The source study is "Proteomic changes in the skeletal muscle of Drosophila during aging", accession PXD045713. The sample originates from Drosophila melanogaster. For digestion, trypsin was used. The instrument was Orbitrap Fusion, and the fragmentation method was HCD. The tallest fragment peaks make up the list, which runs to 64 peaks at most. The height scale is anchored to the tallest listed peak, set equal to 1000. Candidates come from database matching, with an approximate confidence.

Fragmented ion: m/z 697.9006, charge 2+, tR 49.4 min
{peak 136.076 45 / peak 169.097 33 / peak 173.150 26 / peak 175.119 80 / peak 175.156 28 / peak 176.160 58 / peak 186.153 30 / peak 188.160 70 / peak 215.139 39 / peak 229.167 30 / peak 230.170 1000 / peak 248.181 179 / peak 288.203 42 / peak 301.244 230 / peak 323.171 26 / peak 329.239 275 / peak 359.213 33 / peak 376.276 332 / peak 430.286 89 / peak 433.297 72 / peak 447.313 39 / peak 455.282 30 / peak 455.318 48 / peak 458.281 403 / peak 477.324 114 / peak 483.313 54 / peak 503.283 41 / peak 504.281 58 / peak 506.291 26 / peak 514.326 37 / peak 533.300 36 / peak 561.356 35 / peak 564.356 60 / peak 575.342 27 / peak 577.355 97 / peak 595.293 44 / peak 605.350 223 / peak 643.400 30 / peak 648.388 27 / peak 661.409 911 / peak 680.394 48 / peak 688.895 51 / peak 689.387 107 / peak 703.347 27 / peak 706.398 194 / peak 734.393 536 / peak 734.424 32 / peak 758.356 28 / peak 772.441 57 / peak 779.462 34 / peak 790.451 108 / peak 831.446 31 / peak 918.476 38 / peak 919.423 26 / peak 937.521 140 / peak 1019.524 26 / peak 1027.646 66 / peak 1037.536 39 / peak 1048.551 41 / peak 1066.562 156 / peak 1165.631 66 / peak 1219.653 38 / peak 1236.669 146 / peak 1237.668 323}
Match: (tmt)-VEFEPSTK(tmt), confident
Modifications: a TMT 6/10/11-plex tag on the N-terminus and a TMT 6/10/11-plex tag on K8
Calculated mass: 1393.7859 Da
Precursor mass error: +0.6 ppm
Intensity explained: 71%
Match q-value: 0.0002
Precursor neutral mass: 1393.787 Da
Order not fixed by the main ion series: none
Fragment matches: 230.170 [intact tag]; 301.244 [a1]; 329.239 [b1]; 376.276 [y1]; 430.286 [a2]; 458.281 [b2]; 477.324 [y2]; 564.356 [y3]; 577.355 [a3]; 605.350 [b3]; 643.400 [y4-H2O]; 661.409 [y4]; 688.895 [p-H2O 2+]; 689.387 [p-NH3 2+]; 706.398 [a4]; 734.393 [b4]; 772.441 [y5-H2O]; 790.451 [y5]; 831.446 [b5]; 918.476 [b6]; 937.521 [y6]; 1019.524 [b7]; 1048.551 [y7-H2O]; 1066.562 [y7]